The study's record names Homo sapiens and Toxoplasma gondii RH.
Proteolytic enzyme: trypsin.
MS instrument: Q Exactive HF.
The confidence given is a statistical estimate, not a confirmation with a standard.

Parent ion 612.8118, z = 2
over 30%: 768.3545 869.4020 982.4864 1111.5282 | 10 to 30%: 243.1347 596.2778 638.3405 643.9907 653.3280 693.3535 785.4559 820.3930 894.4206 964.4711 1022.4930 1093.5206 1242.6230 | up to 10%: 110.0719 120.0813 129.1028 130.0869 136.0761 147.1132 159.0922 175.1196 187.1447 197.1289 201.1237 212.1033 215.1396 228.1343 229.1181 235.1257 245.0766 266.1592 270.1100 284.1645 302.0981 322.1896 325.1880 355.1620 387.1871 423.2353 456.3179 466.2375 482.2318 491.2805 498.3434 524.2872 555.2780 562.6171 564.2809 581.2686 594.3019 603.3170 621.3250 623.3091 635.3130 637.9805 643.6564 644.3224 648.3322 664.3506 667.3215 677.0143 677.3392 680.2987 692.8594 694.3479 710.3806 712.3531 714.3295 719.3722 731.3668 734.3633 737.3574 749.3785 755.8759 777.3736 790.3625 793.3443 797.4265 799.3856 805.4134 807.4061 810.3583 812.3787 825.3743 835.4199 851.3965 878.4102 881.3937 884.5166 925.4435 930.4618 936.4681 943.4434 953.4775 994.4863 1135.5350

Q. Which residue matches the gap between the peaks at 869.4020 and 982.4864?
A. Peak-to-peak difference 113.0844; matches leucine or isoleucine (L/I), residue mass 113.0841.

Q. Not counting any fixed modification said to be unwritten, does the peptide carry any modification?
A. No, none to report.

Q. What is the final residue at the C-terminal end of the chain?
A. Residue: arginine (R).

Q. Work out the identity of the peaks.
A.
mz,ion
175.1196,y_1 +R
322.1896,y_2 +F
423.2353,y_3 +T
524.2872,y_4 +T
653.3280,y_5 +E
768.3545,y_6 +D
869.4020,y_7 +T
982.4864,y_8 +L
1111.5282,y_9 +E
243.1347,b_2 +IE
635.3130,y_5-H2O
851.3965,y_7-H2O
964.4711,y_8-H2O
1093.5206,y_9-H2O
215.1396,a_2
245.0766,int(DE)
120.0813,immonium F

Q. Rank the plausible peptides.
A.
* IELTDETTFR 99%

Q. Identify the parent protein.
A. Putative transcription factor btf3 (BN1205_077350, B9QBV4, Toxoplasma gondii), residues 515 to 524.